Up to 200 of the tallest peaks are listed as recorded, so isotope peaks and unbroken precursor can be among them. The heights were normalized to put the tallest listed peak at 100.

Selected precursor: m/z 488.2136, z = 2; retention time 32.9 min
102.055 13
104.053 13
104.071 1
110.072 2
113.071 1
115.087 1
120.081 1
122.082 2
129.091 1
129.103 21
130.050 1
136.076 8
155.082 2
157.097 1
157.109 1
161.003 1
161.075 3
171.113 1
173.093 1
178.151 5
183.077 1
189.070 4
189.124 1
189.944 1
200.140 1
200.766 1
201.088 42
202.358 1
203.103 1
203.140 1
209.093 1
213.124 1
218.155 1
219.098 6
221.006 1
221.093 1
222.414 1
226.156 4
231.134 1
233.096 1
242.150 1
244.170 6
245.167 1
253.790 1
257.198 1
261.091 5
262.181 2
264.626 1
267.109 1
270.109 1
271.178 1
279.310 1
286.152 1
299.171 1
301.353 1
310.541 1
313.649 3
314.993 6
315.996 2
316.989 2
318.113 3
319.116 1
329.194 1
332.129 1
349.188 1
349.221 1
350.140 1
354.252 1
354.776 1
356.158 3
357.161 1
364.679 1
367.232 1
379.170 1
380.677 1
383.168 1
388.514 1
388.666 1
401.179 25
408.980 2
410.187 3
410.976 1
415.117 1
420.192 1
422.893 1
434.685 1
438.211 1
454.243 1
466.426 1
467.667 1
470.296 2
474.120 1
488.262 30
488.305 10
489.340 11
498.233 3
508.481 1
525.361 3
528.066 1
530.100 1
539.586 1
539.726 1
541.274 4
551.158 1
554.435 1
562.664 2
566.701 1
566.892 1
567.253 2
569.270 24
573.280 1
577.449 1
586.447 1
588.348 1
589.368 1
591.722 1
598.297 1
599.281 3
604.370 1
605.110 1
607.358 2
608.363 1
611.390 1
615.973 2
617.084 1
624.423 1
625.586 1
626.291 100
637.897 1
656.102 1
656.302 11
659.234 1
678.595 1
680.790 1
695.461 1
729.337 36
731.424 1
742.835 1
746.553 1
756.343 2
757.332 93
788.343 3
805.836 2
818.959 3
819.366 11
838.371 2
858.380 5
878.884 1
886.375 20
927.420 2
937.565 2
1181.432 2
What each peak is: 219.098 (y2), 350.140 (y3), 286.152 (b2), 401.179 (b3), 498.233 (b4), 569.270 (b5), 626.291 (b6), 313.649 (b6(2+)), 757.332 (b7), 379.170 (b7(2+)), 886.375 (b8), 201.088 (y2-H2O), 332.129 (y3-H2O), 383.168 (b3-H2O), 434.685 (b8-H2O(2+)), 541.274 (a5), 598.297 (a6), 729.337 (a7), 858.380 (a8), 161.075 (GM-CO internal), 189.070 (GM internal), 233.096 (ME-CO internal), 261.091 (ME internal), 318.113 (GME internal), 357.161 (PAGM internal), 102.055 (imm E), 104.053 (imm M), 319.116 (GME internal M+1)
Peptide matches:
1. REDPAGMEA	confident, 99%
Molecular formula: C38H62N12O16S; Explained intensity: 63%; From protein: SH2 domain-containing protein 3A (SH2D3A, Q9BRG2)

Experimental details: The origin of the sample is Homo sapiens. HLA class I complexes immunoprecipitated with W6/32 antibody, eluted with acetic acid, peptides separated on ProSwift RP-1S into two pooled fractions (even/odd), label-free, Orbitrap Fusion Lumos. Sample details: strain: HCT116; material: colon cancer cells. No protease digestion was performed before the peptides were measured. The data come from Orbitrap Fusion Lumos.